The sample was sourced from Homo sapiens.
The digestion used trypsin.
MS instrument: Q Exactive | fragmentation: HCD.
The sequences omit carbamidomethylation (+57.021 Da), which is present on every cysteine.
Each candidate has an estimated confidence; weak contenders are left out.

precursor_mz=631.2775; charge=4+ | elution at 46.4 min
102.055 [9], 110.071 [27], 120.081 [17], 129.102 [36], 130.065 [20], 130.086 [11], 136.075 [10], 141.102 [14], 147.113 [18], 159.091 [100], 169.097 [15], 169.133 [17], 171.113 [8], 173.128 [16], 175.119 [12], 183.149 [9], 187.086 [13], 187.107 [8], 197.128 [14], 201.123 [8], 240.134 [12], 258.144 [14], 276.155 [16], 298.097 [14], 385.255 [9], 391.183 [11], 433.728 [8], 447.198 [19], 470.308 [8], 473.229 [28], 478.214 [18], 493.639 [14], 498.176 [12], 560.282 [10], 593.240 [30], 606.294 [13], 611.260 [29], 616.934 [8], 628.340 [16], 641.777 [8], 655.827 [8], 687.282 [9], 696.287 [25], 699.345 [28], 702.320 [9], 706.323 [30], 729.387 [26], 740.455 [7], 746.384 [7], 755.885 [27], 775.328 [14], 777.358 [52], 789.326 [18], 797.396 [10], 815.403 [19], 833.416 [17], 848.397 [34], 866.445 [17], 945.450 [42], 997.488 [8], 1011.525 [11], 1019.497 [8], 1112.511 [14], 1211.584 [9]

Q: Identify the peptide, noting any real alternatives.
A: HCEALKDFCTEWPAALDSDEK
Assignment confidence: 0.99

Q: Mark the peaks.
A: W immonium = 159.091, y7 = 777.358, y9 = 945.450, y1-H2O = 129.102, y8 = 848.397, y5 = 593.240, y6 = 706.323, b5 = 611.260, y9 2+ = 473.229, H immonium = 110.071, b11 2+ = 696.287, y4 = 478.214, b12 2+ = 789.326, y1 = 147.113, F immonium = 120.081, y2 = 276.155, int PA = 169.097, b2 = 298.097, y2-H2O = 258.144, int PA-CO = 141.102, y3-H2O 2+ = 187.086, int PAA = 240.134, b4 = 498.176, y3 = 391.183, y1-NH3 = 130.086, E immonium = 102.055, b11-H2O 2+ = 687.282

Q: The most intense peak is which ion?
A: m/z 159.091 is identified as W immonium, representing the immonium ion of tryptophan.

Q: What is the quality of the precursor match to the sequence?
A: Compared with the calculated m/z (631.2795), the error amounts to -3.2 ppm.

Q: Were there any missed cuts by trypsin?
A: 1, located after K6.

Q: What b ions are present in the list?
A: b2, b4, b5, b11 and b12.